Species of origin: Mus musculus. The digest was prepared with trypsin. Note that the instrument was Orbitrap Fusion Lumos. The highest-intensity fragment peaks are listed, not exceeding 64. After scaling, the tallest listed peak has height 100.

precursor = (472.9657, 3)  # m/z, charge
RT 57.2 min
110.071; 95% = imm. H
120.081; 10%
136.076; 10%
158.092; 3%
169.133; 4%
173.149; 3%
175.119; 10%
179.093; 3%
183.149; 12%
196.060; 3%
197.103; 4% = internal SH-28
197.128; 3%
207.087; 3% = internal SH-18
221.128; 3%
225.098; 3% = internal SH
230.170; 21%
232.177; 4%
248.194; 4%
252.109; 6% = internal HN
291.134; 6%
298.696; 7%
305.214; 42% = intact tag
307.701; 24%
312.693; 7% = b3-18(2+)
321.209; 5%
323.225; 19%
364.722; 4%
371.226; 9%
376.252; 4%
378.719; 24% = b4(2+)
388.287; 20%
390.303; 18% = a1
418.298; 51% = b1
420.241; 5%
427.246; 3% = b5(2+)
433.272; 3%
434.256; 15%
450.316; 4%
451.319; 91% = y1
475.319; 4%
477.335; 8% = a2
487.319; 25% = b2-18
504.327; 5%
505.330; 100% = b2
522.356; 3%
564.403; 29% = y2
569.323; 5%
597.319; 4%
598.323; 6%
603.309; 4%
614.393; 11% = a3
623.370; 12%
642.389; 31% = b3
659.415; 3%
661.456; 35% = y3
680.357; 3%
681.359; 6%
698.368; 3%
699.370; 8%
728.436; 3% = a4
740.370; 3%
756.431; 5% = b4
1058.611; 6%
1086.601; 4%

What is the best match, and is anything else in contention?
[TMTpro]-LSHNPLK[TMTpro]
Reliability: confident, 99%

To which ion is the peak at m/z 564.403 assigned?
m/z 564.403 is due to y2, that is, the last 2 residues (LK), charge 1+.

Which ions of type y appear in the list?
y1, y2 and y3.